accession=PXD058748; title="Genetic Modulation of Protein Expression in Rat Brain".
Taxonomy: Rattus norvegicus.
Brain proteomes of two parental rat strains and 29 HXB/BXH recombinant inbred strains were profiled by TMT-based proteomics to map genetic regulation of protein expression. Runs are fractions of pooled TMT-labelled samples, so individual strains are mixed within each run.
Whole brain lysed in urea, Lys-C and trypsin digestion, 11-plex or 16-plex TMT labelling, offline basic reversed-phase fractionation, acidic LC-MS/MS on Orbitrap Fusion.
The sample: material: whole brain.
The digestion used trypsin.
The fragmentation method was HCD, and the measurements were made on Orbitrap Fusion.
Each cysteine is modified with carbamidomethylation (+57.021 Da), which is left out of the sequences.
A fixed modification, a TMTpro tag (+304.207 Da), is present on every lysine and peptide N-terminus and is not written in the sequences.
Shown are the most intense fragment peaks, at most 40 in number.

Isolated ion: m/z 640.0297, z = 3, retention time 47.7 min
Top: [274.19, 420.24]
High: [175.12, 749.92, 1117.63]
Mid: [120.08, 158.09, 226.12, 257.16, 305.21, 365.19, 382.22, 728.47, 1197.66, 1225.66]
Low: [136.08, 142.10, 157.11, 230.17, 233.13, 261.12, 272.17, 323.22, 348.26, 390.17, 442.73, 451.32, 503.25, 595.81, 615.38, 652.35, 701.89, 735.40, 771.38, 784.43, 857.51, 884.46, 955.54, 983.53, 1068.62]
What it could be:
1) DPQRPYELVIEVR (prob. 99%)
Modifications: only the fixed ones
Elemental formula: C80[13C]7H141N21[15N]2O25
Monoisotopic mass: 1917.0645 Da
Explained intensity: 78%
Bond coverage: 8 of 12
Neutral mass: 1917.067 Da
Stretches of unproven order: P2-R4, P5-Y6, I10-E11
What each peak is:
immonium Y 136.08
y1-H2O+ 157.11
y1-NH3+ 158.09
y1+ 175.12
int(PQ) 226.12
int(PY-CO) 233.13
y2-NH3+ 257.16
int(PY) 261.12
y2+ 274.19
cleaved tag 305.21
int(PQR) 382.22
int(PYE) 390.17
b1+ 420.24
int(PYEL) 503.25
b7++ 595.81
y5+ 615.38
b8++ 652.35
b9++ 701.89
y6+ 728.47
y12++ 749.92
int(PQRPYE) 771.38
b4-NH3+ 784.43
y7+ 857.51
y9+ 1117.63